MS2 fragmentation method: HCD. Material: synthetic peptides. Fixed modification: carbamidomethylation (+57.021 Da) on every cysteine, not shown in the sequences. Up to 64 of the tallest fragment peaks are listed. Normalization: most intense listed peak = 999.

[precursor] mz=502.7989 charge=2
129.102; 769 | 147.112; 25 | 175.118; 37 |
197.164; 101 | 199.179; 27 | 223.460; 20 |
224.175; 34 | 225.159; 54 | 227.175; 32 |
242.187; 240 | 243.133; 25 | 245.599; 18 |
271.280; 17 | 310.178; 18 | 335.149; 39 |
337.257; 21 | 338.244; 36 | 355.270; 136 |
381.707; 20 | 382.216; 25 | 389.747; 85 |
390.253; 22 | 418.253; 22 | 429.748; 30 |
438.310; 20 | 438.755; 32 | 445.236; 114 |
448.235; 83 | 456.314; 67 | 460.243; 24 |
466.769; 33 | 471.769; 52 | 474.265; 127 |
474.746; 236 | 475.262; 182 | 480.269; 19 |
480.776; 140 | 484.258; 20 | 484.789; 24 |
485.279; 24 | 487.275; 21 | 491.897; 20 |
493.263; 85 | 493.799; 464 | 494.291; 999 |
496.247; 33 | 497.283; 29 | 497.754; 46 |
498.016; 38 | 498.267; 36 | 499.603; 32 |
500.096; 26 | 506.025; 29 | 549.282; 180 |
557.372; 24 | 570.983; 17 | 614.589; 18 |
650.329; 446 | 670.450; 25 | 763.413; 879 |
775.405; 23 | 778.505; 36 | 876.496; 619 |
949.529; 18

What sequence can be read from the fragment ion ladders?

Precursor m/z = 502.7989, charge = 2+, neutral mass = 1003.583 Da.

The y series is read from the C-terminus and starts from water plus a proton (19.018):
y1 175.118: +156.100 = R
y2 335.149: +160.031 = C(+57.02)
y3 448.235: +113.086 = L/I
y4 549.282: +101.047 = T
y5 650.329: +101.047 = T
y6 763.413: +113.084 = L/I
y7 876.496: +113.083 = L/I
MH+ exceeds the last y ion by 128.09, corresponding to K

b series, N-terminal end first, starting from the mass of a proton (1.007):
b2 242.187: +241.180 = perhaps K + L/I (order unknown)
b3 355.270: +113.083 = L/I
b4 456.314: +101.044 = T
b5 557.372: +101.058 = T
b6 670.450: +113.078 = L/I
Taking water and the last b ion from MH+ leaves 316.13 = perhaps C(+57.02) + R (order unknown)

Matched to KLLTTICR, 1003.585 Da calc. The ladders do not distinguish L from I.

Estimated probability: 0.99
Peak assignments:
- prec-17^2+, 494.29
- y6, 763.41
- y7, 876.50
- prec-18^2+, 493.80
- y5, 650.33
- b2, 242.19
- y4, 549.28
- b3, 355.27
- y3, 448.24
- b4, 456.31
- b2-17, 225.16
- y2, 335.15
- y1, 175.12
- b3-17, 338.24
- b2-18, 224.18
- internal-LL, 227.18
- y7^2+, 438.76
- y7-18^2+, 429.75
- internal-LL-28, 199.18
- b6, 670.45
- b5, 557.37
- b3-18, 337.26
- b4-18, 438.31